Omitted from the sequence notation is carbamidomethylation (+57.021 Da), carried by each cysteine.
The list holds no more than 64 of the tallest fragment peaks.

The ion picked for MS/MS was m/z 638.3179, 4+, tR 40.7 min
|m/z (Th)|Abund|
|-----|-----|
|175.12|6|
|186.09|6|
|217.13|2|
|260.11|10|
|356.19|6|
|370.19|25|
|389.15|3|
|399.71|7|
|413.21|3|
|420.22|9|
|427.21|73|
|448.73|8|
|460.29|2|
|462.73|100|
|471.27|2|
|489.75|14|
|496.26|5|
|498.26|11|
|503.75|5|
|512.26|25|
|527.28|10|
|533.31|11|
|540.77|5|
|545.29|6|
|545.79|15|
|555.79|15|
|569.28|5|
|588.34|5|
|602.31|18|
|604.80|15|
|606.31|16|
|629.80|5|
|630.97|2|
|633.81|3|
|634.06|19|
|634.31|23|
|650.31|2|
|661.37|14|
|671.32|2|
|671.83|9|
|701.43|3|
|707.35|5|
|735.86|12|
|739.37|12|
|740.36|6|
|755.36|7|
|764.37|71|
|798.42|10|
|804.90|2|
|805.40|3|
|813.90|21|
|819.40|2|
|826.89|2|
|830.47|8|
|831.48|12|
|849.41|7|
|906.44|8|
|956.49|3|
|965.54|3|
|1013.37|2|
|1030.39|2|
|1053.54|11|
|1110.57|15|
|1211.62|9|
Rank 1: RNISMHNAVGGAMTGPGTHQLSSAR
P(correct): 99%
Other candidates: nothing close
Mods: none
Elemental formula: C103H172N38O34S2
Precursor error: +3.3 ppm
Explained intensity: 83%
Bonds covered: 18 of 24
Protein: Cyclic AMP-responsive element-binding protein 5 (CREB5, Q02930)
Taxon: Homo sapiens
Neutral mass: 2549.242 Da
Peaks accounted for: 175.12: y1; 420.22: y4; 533.31: y5; 661.37: y6; 798.42: y7; 399.71: y7++; 956.49: y9; 1053.54: y10; 527.28: y10++; 1110.57: y11; 555.79: y11++; 1211.62: y12; 606.31: y12++; 671.83: y13++; 707.35: y14++; 735.86: y15++; 764.37: y16++; 813.90: y17++; 849.41: y18++; 906.44: y19++; 650.31: y20+++; 471.27: b4; 602.31: b5; 739.37: b6; 370.19: b6++; 427.21: b7++; 462.73: b8++; 512.26: b9++; 540.77: b10++; 569.28: b11++; 604.80: b12++; 755.36: y16-H2O++; 804.90: y17-H2O++; 805.40: y17-NH3++; 503.75: b9-NH3++; 633.81: precursor-H2O++++; 634.06: precursor-NH3++++; 186.09: internal NA; 260.11: internal GAM; 634.31: precursor-NH3++++ M+1

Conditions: Sampled organism(s): Homo sapiens. Recorded for this sample: strain: U2OS; extract: His10-SUMO-2 conjugate purification (denaturing). The sample was digested using trypsin. The fragments were produced by HCD.